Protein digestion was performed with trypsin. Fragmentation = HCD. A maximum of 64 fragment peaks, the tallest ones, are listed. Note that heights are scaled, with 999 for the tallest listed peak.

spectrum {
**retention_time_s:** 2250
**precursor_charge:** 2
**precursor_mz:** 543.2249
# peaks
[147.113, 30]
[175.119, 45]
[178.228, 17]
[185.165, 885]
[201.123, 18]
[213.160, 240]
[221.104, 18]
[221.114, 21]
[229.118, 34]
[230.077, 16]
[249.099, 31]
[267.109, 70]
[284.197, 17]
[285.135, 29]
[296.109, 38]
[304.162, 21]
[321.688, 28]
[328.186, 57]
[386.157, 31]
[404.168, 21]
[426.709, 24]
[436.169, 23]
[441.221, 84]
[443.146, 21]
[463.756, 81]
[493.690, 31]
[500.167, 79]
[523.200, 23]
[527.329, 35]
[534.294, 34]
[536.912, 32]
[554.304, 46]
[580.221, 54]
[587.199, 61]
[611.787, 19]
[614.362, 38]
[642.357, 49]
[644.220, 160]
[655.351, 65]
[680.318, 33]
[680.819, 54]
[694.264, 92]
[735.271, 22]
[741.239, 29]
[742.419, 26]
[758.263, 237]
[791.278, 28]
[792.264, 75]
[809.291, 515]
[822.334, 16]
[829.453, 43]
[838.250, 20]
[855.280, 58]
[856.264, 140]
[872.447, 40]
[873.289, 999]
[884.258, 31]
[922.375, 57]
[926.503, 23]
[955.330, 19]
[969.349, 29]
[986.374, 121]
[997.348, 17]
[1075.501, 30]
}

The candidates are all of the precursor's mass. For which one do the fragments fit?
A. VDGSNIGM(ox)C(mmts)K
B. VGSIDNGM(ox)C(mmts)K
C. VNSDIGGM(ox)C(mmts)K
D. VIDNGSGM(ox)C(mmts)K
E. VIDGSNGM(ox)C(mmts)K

Candidate D, VIDNGSGM(ox)C(mmts)K. b and y ions matched to peaks: 7 for A, 6 for B, 6 for C, 12 for D and 10 for E.

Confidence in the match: 0.99
Peak annotations: 147.11 -> y1; 185.17 -> a2; 201.12 -> ID-28 internal; 213.16 -> b2; 229.12 -> ID internal; 230.08 -> DN internal; 296.11 -> y2; 328.19 -> b3; 436.17 -> y4-64; 443.15 -> y3; 493.69 -> y9(2+); 500.17 -> y4; 523.20 -> y5-64; 580.22 -> y6-64; 587.20 -> y5; 644.22 -> y6; 694.26 -> y7-64; 741.24 -> y7-17; 758.26 -> y7; 809.29 -> y8-64; 855.28 -> y8-18; 856.26 -> y8-17; 873.29 -> y8; 922.38 -> y9-64; 969.35 -> y9-17; 986.37 -> y9